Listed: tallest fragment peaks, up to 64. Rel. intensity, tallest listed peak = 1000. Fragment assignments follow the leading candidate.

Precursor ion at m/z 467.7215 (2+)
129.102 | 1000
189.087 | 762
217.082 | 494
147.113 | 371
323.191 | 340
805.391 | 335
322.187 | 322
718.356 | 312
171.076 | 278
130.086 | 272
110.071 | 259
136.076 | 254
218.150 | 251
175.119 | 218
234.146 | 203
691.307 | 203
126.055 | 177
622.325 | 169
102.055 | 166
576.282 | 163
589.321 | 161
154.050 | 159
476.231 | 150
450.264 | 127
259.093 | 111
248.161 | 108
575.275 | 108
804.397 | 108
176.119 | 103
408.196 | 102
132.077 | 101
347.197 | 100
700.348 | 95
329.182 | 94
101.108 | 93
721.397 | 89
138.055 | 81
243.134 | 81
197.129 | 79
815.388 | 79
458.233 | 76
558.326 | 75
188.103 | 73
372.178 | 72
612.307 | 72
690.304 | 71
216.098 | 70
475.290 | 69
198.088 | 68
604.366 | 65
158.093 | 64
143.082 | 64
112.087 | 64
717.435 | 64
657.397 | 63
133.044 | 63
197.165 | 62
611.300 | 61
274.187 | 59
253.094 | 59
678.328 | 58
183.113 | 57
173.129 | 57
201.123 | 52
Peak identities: y1 = 147.113, y2 = 218.150, y3 = 347.197, y4 = 476.231, y5 = 589.321, y6 = 718.356, b2 = 217.082, y1-H2O = 129.102, y1-NH3 = 130.086, y2-NH3 = 201.123, y3-H2O = 329.182, y4-H2O = 458.233, y6-H2O = 700.348, a2 = 189.087, internal EEL = 372.178, imm(K) = 101.108, imm(E) = 102.055
Best hit: SEELEEAK 99%
Theoretical neutral mass: 933.4291 Da; Precursor error: -0.7 ppm; Share of listed intensity explained: 44%; Bonds covered: 6 of 7; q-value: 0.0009; Measured neutral mass: 933.428 Da; Stretches of unproven order: S1-E2

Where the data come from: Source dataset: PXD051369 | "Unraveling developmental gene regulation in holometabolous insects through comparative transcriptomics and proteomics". The sample originates from Bombyx mori. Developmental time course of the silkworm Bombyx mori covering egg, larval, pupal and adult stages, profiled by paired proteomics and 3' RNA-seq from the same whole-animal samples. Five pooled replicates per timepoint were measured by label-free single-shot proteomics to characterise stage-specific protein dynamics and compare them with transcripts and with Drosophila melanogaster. The sample: material: whole animal; time: egg, freshly laid (white); stage: egg. Peptides were generated by digestion with trypsin. Fragmentation was carried out by HCD, with Orbitrap Exploris 480 as the instrument.